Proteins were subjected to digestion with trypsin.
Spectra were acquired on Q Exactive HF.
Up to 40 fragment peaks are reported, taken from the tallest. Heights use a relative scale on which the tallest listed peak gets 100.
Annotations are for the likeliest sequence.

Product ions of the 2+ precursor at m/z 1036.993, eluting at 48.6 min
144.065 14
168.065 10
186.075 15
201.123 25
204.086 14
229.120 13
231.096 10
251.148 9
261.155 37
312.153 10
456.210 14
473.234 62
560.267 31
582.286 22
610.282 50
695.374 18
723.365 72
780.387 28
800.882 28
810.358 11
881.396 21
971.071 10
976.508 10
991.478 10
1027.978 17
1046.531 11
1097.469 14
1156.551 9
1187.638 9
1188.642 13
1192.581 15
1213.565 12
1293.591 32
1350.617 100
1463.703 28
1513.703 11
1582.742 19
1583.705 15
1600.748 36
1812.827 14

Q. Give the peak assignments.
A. 261.155 -> y2 +NK; 560.267 -> y5 +SPD; 810.358 -> y7 +SY; 881.396 -> y8 +A; 1097.469 -> y10 +TD; 1293.591 -> y12 +PV; 1350.617 -> y13 +G; 1463.703 -> y14 +L; 231.096 -> b2 +TE; 610.282 -> b5 +LEH; 723.365 -> b6 +L; 780.387 -> b7 +G; 976.508 -> b9 +PV; 1192.581 -> b11 +TD; 1513.703 -> b14 +ASY; 1600.748 -> b15 +S; 800.882 -> b15++; 1812.827 -> b17 +PD; 456.210 -> y4-NH3; 1582.742 -> b15-H2O; 582.286 -> a5; 695.374 -> a6; 1027.978 -> prec-H2O++; 201.123 -> internal VT; 251.148 -> internal HL

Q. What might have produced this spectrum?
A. TELEHLGPVTDASYSPDNK (prob. 99%)

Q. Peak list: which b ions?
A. b2, b5, b6, b7, b9, b11, b14, b15 and b17.

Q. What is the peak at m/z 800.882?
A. That's b15++ at m/z 800.882, in other words the first 15 residues (TELEHLGPVTDASYS), charge 2+.

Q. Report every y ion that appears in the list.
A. y2, y5, y7, y8, y10, y12, y13 and y14.

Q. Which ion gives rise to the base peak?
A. m/z 1350.617: y13, the last 13 residues (GPVTDASYSPDNK), charge 1+.